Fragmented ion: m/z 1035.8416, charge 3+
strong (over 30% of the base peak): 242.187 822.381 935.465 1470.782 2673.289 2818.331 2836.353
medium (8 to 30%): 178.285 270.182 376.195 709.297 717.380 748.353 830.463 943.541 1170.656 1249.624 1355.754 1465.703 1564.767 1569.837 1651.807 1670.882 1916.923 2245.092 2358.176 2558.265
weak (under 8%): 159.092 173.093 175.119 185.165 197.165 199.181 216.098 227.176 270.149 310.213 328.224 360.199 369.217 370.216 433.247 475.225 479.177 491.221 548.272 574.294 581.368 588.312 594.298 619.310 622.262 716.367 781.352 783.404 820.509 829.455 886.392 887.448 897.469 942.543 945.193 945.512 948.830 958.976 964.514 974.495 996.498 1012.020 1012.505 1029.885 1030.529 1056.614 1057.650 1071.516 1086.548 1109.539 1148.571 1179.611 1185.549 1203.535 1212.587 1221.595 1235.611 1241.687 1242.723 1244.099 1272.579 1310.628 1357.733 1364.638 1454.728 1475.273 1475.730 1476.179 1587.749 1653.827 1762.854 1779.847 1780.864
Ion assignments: 175.119 y1 | 199.181 internal IL-CO | 216.098 internal SQ | 227.176 internal IL | 242.187 a2 | 270.182 b2 | 376.195 y3 | 433.247 b3 | 479.177 internal YDAE | 491.221 y4 | 548.272 b4 | 619.310 b5 | 622.262 y5 | 709.297 y6 | 748.353 b6 | 822.381 y7 | 935.465 y8 | 958.976 y17++ | 1148.571 y10 | 1235.611 y22-NH3++ | 1244.099 y22++ | 1249.624 y11 | 1364.638 y12 | 1454.728 b12 | 1465.703 y13 | 1564.767 y14 | 1651.807 y15 | 1762.854 y16-NH3 | 1779.847 y16 | 1780.864 y16 M+1 | 1916.923 y17 | 2245.092 y20 | 2358.176 y21 | 2558.265 y23 | 2673.289 y24 | 2818.331 y25-H2O | 2836.353 y25
Top hit: [+57.0215]-VLYDAEISQIHQSVTDTNVILSMDNSR
Certainty: 70%
Alternatives: none close
Neutral mass: 3104.503 Da

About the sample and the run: The sample under study is from Mus musculus. Conditions of this sample: strain: EGFP-SSC cell line; material: spermatogonial stem cell lysate; time: 48 h differentiation co-culture; extract: biotin-streptavidin peptide pull-down, on-bead digest. Proteins were cut into peptides with trypsin. The spectra were recorded on Orbitrap Fusion Lumos. Fragment m/z values are singly charged equivalents where a charge could be assigned, and as recorded otherwise.